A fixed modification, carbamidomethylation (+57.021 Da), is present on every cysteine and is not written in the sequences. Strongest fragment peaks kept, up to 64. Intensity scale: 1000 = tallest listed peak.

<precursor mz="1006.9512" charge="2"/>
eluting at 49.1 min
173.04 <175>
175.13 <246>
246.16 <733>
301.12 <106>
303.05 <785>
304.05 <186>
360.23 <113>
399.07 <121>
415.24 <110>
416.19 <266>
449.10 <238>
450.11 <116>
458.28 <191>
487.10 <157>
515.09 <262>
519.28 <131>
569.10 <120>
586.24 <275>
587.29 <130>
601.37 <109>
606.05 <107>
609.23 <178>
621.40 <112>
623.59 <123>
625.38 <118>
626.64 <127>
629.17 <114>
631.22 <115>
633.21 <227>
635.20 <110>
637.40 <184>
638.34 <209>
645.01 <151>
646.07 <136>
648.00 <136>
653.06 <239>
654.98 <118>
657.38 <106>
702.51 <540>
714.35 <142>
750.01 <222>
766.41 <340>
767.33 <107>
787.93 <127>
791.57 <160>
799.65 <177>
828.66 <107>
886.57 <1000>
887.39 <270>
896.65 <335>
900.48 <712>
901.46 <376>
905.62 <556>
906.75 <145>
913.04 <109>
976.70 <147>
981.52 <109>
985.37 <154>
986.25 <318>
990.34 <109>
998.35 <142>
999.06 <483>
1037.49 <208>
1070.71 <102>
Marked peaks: b1 = 173.04, y1 = 175.13, y2 = 246.16, b3 = 301.12, b4 = 416.19, y4 = 458.28, b5 = 515.09, y9^2+ = 519.28, b6 = 586.24, y5 = 587.29, y13^2+ = 750.01, y14^2+ = 799.65, y8 = 900.48, y8 isotope = 901.46, y9 = 1037.49
Candidate: [+43.0058]-EGADVAINYHPSEEPDAR
Est. probability: 90%
Other candidates: n/a
Mass error: +0.3 ppm
Share of listed intensity explained: 29%
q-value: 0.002
Residues the ladder does not order: G2-A3, I7-Y9, P11-E13, P15-D16

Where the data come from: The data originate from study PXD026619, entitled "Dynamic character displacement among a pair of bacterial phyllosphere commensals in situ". The study covers Rhizobium sp. Leaf68 and Sphingomonas sp. Leaf257. Digest: trypsin. Measured on Orbitrap Fusion (HCD). Fragment tolerance: 0.5 m/z.